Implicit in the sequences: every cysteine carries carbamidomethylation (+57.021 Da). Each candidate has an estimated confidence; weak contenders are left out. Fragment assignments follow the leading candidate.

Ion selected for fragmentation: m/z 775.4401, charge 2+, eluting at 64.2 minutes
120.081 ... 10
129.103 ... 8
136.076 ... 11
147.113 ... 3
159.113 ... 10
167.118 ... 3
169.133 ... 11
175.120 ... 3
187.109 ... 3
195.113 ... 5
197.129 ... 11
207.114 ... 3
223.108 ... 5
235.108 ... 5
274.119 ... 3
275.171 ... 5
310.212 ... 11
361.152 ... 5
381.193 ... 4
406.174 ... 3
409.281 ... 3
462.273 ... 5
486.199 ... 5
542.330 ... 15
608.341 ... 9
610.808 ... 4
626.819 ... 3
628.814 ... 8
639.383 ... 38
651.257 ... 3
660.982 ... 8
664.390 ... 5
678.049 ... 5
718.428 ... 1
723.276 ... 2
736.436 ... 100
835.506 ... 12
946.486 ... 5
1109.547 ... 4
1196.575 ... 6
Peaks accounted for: 147.113 y(1) +K, 275.171 y(3) +GA, 542.330 y(6) +PGI, 639.383 y(7) +P, 736.436 y(8) +P, 835.506 y(9) +V, 235.108 b(2) +FS, 406.174 b(4) +GN, 129.103 y(1)-H2O, 274.119 b(3)-H2O, 486.199 b(5)-NH3, 207.114 a(2), 167.118 int PP-CO, 169.133 int PV-CO, 195.113 int PP, 197.129 int PV, 310.212 int PVL, 409.281 int PVLV, 462.273 int PPPGI, 120.081 Imm-F
Interpretation: FSGNPVLVPPPGIGAK, 99%
Mods: none
Matched intensity: 71%
Cleavages seen: 8 of 15
Measured neutral mass: 1548.866 Da
Residues whose order the peaks leave open: F1-S2, G3-N4, P5-L7, P11-I13, G14-A15

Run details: This sample is of Arabidopsis thaliana origin. The study sought candidate interactors of post-Golgi Rab GTPases in Arabidopsis roots. GFP-tagged RAB-A5c, RAB-A2a and RAB-G3f were pulled down with anti-GFP beads from crosslinked microsomes, with untagged wild-type Col-0 plants as control, about three replicates per line. Interactor lists were ranked by comparing the proteomes. Sample details: strain: Col-0; material: roots; treatment: naphthyl acetic acid; dose: 5 µM; time: 3 days after treatment (17 days growth); medium: 0.3x Murashige and Skoog, 1% sucrose, liquid; extract: anti-GFP co-immunoprecipitation of crosslinked microsomes. Digestion protease: trypsin. Spectra from Q Exactive.